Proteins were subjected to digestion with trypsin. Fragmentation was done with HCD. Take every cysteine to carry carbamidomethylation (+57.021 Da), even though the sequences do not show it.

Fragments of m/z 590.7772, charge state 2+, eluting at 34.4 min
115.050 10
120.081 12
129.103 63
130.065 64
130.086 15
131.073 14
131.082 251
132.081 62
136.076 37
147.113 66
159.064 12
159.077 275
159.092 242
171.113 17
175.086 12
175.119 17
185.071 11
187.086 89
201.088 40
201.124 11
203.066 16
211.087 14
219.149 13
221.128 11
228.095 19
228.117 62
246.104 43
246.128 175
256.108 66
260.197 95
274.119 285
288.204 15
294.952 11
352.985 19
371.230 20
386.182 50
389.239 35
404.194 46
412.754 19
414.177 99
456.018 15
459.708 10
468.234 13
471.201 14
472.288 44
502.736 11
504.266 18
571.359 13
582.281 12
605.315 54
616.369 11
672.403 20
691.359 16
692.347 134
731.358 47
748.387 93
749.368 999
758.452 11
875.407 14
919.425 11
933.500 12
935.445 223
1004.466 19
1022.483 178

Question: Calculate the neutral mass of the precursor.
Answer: Multiplying (m/z − 1.00728) by 2 gives a neutral mass of 1179.540 Da.

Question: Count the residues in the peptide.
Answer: 11 residues in total.

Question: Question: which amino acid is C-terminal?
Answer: K, lysine.

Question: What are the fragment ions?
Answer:
m/z 147.113: y1+
m/z 260.197: y2+
m/z 389.239: y3+
m/z 504.266: y4+
m/z 605.315: y5+
m/z 692.347: y6+
m/z 749.368: y7+
m/z 935.445: y8+
m/z 1022.483: y9+
m/z 159.077: b2+
m/z 129.103: y1-H2O+
m/z 130.086: y1-NH3+
m/z 371.230: y3-H2O+
m/z 731.358: y7-H2O+
m/z 1004.466: y9-H2O+
m/z 502.736: y9-H2O++
m/z 228.095: b3-H2O+
m/z 414.177: b4-H2O+
m/z 471.201: b5-H2O+
m/z 131.082: a2+
m/z 256.108: int SW-H2O
m/z 274.119: int SW
m/z 159.092: imm W

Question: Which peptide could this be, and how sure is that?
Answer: SASWGSTDQ[Deamidated]LK
How sure: 0.99
Other contenders: -

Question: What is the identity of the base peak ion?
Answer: m/z: 749.368 | Ion: y7+ | Description: the last 7 residues (GSTDQLK), charge 1+